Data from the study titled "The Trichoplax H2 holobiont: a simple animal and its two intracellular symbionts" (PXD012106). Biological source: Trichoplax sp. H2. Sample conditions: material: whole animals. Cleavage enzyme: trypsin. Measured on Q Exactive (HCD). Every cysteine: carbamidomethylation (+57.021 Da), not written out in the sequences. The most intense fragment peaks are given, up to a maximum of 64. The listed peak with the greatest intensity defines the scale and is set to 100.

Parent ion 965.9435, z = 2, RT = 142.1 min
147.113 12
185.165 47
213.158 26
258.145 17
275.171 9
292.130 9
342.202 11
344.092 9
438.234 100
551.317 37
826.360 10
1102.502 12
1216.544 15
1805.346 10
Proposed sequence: VIENMQNNCNYIYQK [99%]
PTMs: only the fixed ones
Elemental formula: C82H127N23O27S2
Calculated monoisotopic mass: 1929.8713 Da
Mass error: +0.6 ppm
Matched intensity: 91%
Source protein: Uncharacterized protein (TRIADDRAFT_21132, B3RNY6)
Precursor neutral mass: 1929.872 Da
Fragment assignments:
| m/z | ion |
|---|---|
| 147.113 | y1 |
| 185.165 | a2 |
| 213.158 | b2 |
| 258.145 | y2-17 |
| 275.171 | y2 |
| 292.130 | int. YQ |
| 342.202 | b3 |
| 438.234 | y3 |
| 551.317 | y4 |
| 1102.502 | y8 |
| 1216.544 | y9 |